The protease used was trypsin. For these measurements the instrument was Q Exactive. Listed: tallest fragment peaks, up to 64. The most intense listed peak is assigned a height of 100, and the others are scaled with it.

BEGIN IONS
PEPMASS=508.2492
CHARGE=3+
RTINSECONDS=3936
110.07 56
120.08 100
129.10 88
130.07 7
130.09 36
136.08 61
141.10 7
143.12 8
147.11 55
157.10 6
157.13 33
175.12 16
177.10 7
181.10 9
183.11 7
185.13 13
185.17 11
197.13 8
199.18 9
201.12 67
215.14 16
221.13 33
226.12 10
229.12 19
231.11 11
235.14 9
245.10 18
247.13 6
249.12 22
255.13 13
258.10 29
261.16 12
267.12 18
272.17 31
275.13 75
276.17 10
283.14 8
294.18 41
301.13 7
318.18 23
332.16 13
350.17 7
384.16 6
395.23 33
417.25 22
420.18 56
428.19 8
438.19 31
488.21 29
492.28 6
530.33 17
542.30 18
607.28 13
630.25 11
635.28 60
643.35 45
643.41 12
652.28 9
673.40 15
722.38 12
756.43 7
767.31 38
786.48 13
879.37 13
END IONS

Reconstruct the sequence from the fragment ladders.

For the precursor at m/z 508.2492 in charge state 3+, the neutral mass is 1521.726 Da.

Reading from the C-terminal end, the y series starts at water plus a proton (19.018):
y1 147.11: +128.09 = K
y2 294.18: +147.07 = F
y3 395.23: +101.05 = T
y4 542.30: +147.07 = F
y5 643.35: +101.05 = T
y6 756.43: +113.08 = L/I
Delta mass, final y ion to intact peptide (MH+): 766.30 = a gap (residues unknown)

We read the b series from the N-terminus, starting from a proton (1.007):
b2 275.13: +274.12 = maybe H + H
b3 438.19: +163.06 = Y
b5 652.28: +214.09 = a gap consistent with D + V
b6 767.31: +115.03 = D

That gives [gap 274.12]Y[gap 214.09]DLTFTFK; these steps do not settle the rest. L is written for L/I.

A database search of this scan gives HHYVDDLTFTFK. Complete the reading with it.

274.12 = HH (calculated 274.118)
214.09 = VD (calculated 214.095)
The peptide's calculated mass is 1521.725 Da.

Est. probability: 0.99
Interpreted peaks: 110.07 is Imm-H, 120.08 is Imm-F, 129.10 is y1-H2O, 130.09 is y1-NH3, 136.08 is Imm-Y, 147.11 is y1, 197.13 is internal-LT-H2O, 201.12 is internal-DL-CO, 215.14 is internal-LT, 221.13 is internal-TF-CO, 229.12 is internal-DL, 231.11 is internal-TF-H2O, 247.13 is a2, 249.12 is internal-TF, 275.13 is b2, 276.17 is y2-H2O, 294.18 is y2, 301.13 is internal-HY, 332.16 is internal-TFT-H2O, 350.17 is internal-TFT, 384.16 is b6++, 395.23 is y3, 420.18 is b3-H2O, 438.19 is b3, 542.30 is y4, 643.35 is y5, 652.28 is b5, 756.43 is y6, 767.31 is b6